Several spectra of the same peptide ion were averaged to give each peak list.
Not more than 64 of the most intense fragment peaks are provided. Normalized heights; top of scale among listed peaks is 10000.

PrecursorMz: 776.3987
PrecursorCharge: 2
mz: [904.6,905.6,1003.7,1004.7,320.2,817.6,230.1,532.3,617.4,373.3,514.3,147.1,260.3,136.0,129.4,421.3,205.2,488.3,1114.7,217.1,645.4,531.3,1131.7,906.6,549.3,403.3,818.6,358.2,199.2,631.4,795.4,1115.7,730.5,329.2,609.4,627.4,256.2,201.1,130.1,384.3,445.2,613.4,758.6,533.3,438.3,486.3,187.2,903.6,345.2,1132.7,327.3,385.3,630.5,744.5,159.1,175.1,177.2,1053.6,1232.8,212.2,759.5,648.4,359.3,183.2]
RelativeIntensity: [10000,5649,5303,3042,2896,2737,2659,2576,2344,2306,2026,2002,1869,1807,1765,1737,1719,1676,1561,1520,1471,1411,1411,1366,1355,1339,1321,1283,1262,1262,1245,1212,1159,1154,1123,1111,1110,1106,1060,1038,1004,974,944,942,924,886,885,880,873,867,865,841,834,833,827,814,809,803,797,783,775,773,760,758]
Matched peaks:
147.1: y1
177.2: a2
187.2: b2-H2O
205.2: b2
260.3: y2
320.2: b3
373.3: y3
403.3: b4-H2O
421.3: b4
488.3: y4
531.3: b5-H2O
532.3: b5-NH3
533.3: b5-NH3 isotope
549.3: b5
617.4: y5
631.4: b6-NH3
648.4: b6
730.5: y6
817.6: y7
818.6: y7 isotope
904.6: y8
905.6: y8 isotope
1003.7: y9
1004.7: y9 isotope
1114.7: y10-NH3
1115.7: y10-NH3 isotope
1131.7: y10
1132.7: y10 isotope
1232.8: y11
Candidate sequences:
1) FGDTQVSSLEDIIK, confident
Chemical formula: C68H110N16O25
Theoretical neutral mass: 1550.7828 Da
Explained intensity: 61%
Bond coverage: 12 of 13

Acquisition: organism=Zea mays. Precursor fragmentation: HCD. Expect fragment mass errors of up to 0.5 m/z.